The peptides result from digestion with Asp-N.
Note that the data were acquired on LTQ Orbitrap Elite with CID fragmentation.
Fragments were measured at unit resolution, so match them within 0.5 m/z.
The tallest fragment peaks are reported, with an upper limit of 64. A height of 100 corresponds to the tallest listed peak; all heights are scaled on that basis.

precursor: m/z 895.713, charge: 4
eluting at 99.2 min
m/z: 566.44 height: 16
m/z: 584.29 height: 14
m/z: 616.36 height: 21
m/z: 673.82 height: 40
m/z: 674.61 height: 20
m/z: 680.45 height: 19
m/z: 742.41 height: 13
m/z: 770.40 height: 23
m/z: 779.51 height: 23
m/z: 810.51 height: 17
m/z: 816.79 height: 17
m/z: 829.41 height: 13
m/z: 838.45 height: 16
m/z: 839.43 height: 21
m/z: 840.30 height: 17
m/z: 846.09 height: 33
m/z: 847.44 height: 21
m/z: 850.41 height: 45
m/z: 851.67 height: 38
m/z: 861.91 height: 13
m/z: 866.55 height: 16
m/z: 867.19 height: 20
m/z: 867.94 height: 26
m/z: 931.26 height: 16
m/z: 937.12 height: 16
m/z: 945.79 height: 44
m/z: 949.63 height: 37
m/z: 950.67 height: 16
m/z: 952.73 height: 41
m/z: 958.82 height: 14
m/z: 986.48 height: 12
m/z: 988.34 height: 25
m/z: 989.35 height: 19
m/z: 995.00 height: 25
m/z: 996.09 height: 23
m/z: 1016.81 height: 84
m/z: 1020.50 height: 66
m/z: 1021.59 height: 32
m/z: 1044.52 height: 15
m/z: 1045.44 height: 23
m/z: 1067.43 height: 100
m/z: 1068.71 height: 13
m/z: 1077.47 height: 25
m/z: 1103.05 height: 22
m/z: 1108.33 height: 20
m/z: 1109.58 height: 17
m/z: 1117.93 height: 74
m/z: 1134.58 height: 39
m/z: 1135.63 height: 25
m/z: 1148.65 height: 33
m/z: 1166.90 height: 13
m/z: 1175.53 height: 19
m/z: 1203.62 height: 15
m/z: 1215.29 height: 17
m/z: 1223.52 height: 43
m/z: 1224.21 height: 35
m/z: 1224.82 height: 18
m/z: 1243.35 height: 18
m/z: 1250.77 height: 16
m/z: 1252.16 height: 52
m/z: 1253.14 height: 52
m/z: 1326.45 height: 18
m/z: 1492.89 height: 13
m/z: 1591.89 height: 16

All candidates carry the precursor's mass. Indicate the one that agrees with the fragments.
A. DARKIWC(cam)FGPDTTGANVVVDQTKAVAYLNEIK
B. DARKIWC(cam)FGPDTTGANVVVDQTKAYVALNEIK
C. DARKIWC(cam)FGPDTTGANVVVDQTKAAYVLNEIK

Option A.

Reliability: firm, 99%
Interpreted peaks:
584.29  b5
616.36  y5
673.82  b11²⁺
742.41  a6
770.40  b6
779.51  y6
846.09  y15²⁺
850.41  y7
945.79  b17²⁺
949.63  y8
950.67  y8 13C
952.73  y17²⁺
988.34  y18²⁺
995.00  b18²⁺
1016.81  y19²⁺
1020.50  y9
1021.59  y9 13C
1044.52  b19²⁺
1067.43  y20²⁺
1077.47  b8
1117.93  y21²⁺
1134.58  b9
1135.63  b9 13C
1148.65  y10
1203.62  a10
1223.52  y23²⁺
1252.16  y24²⁺
1492.89  y13
1591.89  y14